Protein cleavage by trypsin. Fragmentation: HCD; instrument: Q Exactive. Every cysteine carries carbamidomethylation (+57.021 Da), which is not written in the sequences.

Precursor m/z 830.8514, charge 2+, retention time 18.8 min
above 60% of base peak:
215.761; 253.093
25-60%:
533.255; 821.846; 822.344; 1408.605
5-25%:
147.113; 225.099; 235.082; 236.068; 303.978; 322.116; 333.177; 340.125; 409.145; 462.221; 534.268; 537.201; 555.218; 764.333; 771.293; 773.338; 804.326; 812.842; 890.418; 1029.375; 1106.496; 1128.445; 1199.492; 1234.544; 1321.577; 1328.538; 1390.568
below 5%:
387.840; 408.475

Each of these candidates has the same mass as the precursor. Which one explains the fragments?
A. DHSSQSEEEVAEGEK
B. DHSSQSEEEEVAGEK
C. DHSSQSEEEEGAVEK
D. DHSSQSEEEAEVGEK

A. Matched b and y ions by option: 18 for A, 14 for B, 12 for C and 14 for D.

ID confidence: 0.99
Interpreted peaks: 147.113 y1, 333.177 y3, 462.221 y4, 533.255 y5, 890.418 y8, 1106.496 y10, 1234.544 y11, 1321.577 y12, 1408.605 y13, 773.338 y14 2+, 253.093 b2, 340.125 b3, 555.218 b5, 771.293 b7, 1029.375 b9, 1128.445 b10, 1199.492 b11, 1328.538 b12, 764.333 y14-H2O 2+, 235.082 b2-H2O, 322.116 b3-H2O, 409.145 b4-H2O, 537.201 b5-H2O, 225.099 a2, 821.846 precursor-H2O 2+, 822.344 precursor-NH3 2+